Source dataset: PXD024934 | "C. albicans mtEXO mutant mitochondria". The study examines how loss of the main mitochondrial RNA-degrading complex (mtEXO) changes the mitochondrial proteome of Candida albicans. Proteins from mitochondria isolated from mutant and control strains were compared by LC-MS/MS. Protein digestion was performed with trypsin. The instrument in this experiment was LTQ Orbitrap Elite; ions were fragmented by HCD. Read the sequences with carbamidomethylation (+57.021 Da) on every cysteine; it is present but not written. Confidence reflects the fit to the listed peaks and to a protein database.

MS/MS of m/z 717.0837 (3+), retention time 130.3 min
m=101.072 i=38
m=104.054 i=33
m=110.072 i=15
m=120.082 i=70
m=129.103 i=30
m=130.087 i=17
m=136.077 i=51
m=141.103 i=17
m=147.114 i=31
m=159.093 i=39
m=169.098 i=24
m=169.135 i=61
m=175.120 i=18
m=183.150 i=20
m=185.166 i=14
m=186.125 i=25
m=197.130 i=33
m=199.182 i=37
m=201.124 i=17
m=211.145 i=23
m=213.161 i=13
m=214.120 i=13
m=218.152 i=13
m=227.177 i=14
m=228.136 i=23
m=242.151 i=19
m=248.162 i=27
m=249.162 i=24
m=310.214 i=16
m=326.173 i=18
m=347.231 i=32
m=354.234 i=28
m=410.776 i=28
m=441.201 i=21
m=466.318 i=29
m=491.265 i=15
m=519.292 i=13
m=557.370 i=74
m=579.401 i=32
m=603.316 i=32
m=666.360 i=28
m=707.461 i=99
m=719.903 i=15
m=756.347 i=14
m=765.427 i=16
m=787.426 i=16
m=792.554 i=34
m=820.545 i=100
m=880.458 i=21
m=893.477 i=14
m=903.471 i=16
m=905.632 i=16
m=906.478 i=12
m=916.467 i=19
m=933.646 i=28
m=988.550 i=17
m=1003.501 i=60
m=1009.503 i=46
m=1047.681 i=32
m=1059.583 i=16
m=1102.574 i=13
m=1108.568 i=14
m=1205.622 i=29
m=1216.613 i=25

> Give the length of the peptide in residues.
The peptide has 19 residues.

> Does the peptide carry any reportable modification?
Modifications to report: none.

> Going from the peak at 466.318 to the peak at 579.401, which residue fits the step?
The gap comes to 113.083. The residue that fits is leucine or isoleucine (L/I), residue mass 113.084.

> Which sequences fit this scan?
RPLVLQLINVSEDDPIVTK (99%)

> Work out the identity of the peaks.
147.114 y1; 248.162 y2; 347.231 y3; 557.370 y5; 787.426 y7; 916.467 y8; 1003.501 y9; 1102.574 y10; 1216.613 y11; 466.318 b4; 579.401 b5; 707.461 b6; 354.234 b6(2+); 820.545 b7; 410.776 b7(2+); 1047.681 b9; 129.103 y1-H2O; 130.087 y1-NH3; 988.550 y18-NH3(2+); 175.120 b3-H2O(2+); 792.554 a7; 310.214 internal PLV; 326.173 internal DPI; 441.201 internal DDPI; 101.072 immonium Q